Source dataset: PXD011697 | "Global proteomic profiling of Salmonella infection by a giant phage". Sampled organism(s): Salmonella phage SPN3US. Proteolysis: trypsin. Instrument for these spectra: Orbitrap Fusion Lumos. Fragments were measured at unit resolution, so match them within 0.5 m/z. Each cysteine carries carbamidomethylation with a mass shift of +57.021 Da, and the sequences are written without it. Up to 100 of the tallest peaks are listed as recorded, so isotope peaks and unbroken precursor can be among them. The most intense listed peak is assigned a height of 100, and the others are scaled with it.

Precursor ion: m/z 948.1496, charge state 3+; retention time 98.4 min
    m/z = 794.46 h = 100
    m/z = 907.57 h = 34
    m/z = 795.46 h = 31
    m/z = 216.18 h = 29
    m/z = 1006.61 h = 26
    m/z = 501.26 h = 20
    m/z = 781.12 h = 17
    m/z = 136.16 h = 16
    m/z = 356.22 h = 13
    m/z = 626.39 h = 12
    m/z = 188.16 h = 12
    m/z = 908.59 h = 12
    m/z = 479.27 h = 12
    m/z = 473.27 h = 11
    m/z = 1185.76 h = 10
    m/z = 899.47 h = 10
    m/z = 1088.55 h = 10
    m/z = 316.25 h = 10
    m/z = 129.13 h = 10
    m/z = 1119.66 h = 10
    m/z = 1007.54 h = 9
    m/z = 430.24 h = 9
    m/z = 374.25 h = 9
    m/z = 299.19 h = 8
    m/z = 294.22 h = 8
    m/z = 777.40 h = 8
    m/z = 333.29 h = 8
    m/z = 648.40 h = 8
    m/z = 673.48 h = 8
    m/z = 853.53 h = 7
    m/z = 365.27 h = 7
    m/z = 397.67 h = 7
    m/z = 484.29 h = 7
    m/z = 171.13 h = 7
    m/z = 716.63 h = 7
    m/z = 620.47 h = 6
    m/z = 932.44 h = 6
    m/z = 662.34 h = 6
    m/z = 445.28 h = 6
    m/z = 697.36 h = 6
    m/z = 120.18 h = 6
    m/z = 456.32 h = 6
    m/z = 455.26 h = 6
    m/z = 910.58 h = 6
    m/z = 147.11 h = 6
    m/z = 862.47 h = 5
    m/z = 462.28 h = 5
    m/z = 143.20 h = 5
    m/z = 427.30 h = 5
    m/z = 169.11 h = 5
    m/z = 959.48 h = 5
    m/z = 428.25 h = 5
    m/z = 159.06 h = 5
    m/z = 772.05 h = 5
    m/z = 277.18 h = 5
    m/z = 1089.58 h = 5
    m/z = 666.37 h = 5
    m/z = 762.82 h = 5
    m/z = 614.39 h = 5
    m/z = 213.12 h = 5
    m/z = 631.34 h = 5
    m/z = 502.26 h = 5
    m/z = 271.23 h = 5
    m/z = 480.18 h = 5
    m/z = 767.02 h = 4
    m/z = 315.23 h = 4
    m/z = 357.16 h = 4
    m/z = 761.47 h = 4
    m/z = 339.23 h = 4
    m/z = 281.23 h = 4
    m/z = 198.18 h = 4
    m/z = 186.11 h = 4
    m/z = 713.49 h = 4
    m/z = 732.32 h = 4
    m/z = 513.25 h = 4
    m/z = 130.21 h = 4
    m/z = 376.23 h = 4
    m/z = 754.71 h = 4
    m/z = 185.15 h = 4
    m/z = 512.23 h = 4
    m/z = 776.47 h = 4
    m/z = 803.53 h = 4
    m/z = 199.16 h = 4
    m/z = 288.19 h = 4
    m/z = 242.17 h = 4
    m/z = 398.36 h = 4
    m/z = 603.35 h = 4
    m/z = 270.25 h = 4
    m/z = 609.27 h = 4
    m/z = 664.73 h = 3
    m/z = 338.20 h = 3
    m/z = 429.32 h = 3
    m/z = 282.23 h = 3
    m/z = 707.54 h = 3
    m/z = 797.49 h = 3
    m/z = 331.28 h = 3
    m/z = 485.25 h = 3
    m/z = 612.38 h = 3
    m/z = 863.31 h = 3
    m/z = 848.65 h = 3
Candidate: NTTGVGVNRPGCFAEYLVIPAFNAFK, probability 0.99
Formula: C130H196N34O36S; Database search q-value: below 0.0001; Neutral mass: 2841.427 Da; Residues whose order the peaks leave open: N1-T2, T3-G4, G6-R9, P10-E15
Interpreted peaks: 120.18 -> immonium F, 129.13 -> y1-H2O, 136.16 -> immonium Y, 147.11 -> y1, 188.16 -> a2, 216.18 -> b2, 277.18 -> y2-NH3, 294.22 -> y2, 299.19 -> b3-H2O, 356.22 -> b4-H2O, 365.27 -> y3, 374.25 -> b4, 455.26 -> b5-H2O, 462.28 -> y4-NH3, 473.27 -> b5, 479.27 -> y4, 480.18 -> y4 13C, 513.25 -> b6-NH3, 612.38 -> b7-NH3, 626.39 -> y5, 697.36 -> y6, 776.47 -> y7-H2O, 777.40 -> y7-NH3, 781.12 -> b15^2, 794.46 -> y7, 795.46 -> y7 13C, 862.47 -> b16^2, 899.47 -> b9, 907.57 -> y8, 908.59 -> y8 13C, 1006.61 -> y9, 1007.54 -> y9 13C, 1119.66 -> y10, 1185.76 -> y21^2